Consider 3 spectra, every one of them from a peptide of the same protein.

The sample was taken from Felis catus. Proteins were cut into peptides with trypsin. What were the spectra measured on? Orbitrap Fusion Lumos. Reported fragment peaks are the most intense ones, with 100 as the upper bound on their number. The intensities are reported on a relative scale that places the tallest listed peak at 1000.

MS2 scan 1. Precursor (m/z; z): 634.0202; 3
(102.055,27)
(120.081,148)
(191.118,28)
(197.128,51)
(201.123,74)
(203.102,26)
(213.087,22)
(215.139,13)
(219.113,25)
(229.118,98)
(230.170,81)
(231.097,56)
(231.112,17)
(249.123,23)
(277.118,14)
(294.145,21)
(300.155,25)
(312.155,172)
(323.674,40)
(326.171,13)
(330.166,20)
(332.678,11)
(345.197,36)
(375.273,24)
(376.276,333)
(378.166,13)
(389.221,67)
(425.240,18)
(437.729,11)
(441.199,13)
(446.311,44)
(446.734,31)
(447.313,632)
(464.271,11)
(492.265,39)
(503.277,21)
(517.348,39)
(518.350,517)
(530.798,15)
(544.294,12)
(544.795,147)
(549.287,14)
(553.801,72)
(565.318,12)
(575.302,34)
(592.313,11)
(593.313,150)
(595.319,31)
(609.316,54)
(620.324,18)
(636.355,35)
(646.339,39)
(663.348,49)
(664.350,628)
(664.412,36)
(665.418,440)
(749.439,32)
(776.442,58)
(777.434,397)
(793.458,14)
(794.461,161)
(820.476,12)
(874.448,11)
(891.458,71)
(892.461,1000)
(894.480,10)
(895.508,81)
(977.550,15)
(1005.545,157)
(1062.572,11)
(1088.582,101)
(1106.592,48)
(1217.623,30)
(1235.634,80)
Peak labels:
mz,ion
376.276,y1+
447.313,y2+
518.350,y3+
665.418,y4+
794.461,y5+
895.508,y6+
345.197,b1+
492.265,b2+
593.313,b3+
664.350,b4+
777.434,b5+
892.461,b6+
1005.545,b7+
1106.592,b8+
1235.634,b9+
389.221,y5-NH3++
553.801,y8-NH3++
575.302,b3-H2O+
646.339,b4-H2O+
874.448,b6-H2O+
1088.582,b8-H2O+
1217.623,b9-H2O+
464.271,a2+
565.318,a3+
636.355,a4+
749.439,a5+
977.550,a7+
191.118,internal FA-CO
197.128,internal LT-H2O
201.123,internal ID-CO
203.102,internal TE-CO
213.087,internal TE-H2O
215.139,internal LT
219.113,internal FA
229.118,internal ID
231.097,internal TE
231.112,internal FT-H2O
249.123,internal FT
277.118,internal EF
300.155,internal AID
312.155,internal DLT-H2O
330.166,internal DLT
378.166,internal TEF
102.055,imm E
120.081,imm F
230.170,cleaved tag
Match: [TMT6plex]-DFTAIDLTEFAAK[TMT6plex]
Chance of being right: 0.99

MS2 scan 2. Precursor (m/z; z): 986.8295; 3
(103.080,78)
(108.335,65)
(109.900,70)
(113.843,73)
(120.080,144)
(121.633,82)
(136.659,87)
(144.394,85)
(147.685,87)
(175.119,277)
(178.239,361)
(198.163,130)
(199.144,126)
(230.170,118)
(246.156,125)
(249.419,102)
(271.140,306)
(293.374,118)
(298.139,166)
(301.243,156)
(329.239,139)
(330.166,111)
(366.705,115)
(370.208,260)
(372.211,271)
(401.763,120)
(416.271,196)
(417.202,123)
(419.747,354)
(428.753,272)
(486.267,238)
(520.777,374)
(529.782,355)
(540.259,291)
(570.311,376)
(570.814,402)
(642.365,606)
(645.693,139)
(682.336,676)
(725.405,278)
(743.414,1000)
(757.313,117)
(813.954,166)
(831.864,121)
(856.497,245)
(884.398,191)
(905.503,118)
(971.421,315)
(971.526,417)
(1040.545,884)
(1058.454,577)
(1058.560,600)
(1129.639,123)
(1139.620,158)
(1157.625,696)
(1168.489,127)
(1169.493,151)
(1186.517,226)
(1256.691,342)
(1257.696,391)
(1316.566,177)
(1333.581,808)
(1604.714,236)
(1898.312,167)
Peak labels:
mz,ion
175.119,y1+
246.156,y2+
540.259,y4+
682.336,y6+
884.398,y8+
971.421,y9+
1058.454,y10+
1186.517,y11+
1333.581,y12+
329.239,b1+
416.271,b2+
642.365,b4+
743.414,b5+
856.497,b6+
971.526,b7+
1058.560,b8+
1157.625,b9+
1256.691,b10+
1169.493,y11-NH3+
1316.566,y12-NH3+
725.405,b5-H2O+
1040.545,b8-H2O+
1139.620,b9-H2O+
301.243,a1+
199.144,internal VV
271.140,internal VGN
330.166,internal TID
370.208,internal VVGN
120.080,imm F
230.170,cleaved tag
1257.696,b10+ isotope
Match: [TMT6plex]-VSPETIDSVVVGNVFQSSSDAAYMAR
Chance of being right: 0.99

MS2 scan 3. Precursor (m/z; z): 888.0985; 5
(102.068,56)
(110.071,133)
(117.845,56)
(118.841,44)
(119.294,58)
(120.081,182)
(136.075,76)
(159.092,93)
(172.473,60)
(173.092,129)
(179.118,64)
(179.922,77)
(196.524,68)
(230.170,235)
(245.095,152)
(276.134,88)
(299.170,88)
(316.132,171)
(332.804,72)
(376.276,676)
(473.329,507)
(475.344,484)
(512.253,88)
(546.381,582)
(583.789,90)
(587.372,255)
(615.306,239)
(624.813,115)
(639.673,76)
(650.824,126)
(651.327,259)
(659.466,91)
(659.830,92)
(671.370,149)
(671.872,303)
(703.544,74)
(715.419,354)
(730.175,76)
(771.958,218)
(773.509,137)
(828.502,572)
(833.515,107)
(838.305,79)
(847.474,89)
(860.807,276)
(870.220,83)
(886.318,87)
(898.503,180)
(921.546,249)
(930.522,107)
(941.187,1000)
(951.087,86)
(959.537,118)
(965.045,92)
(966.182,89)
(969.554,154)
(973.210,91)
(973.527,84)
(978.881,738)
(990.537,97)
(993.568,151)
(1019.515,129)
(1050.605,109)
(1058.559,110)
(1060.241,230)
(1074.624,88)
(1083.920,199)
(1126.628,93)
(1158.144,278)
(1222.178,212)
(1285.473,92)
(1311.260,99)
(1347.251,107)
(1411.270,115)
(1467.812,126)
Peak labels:
mz,ion
376.276,y1+
475.344,y2+
546.381,y3+
659.466,y4+
773.509,y5+
1074.624,y8+
715.419,b5+
771.958,b10++
828.502,b11++
921.546,b12++
993.568,b14++
1158.144,b17++
1222.178,b18++
860.807,b19+++
1347.251,b20++
898.503,b20+++
1411.270,b21++
941.187,b21+++
1467.812,b22++
978.881,b22+++
1060.241,b24+++
1083.920,b25+++
173.092,internal TA
245.095,internal PM[Oxidation]
299.170,internal NLA
316.132,internal PM[Oxidation]A
110.071,imm H
159.092,imm W
230.170,cleaved tag
Match: [TMT6plex]-LGSDLK[TMT6plex]LEDILWSGLTDQHIQLPM[Oxidation]AITAENLAVK[TMT6plex]
Chance of being right: 0.99

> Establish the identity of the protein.
Acetyl-CoA acyltransferase 2 (ACAA2, A0ABI7Y556).

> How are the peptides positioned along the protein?
DFTAIDLTEFAAK (26-38), VSPETIDSVVVGNVFQSSSDAAYMAR (46-71), LGSDLKLEDILWSGLTDQHIQLPMAITAENLAVK (138-171).

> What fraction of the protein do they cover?
Covered: 73 of 397 residues = 18%.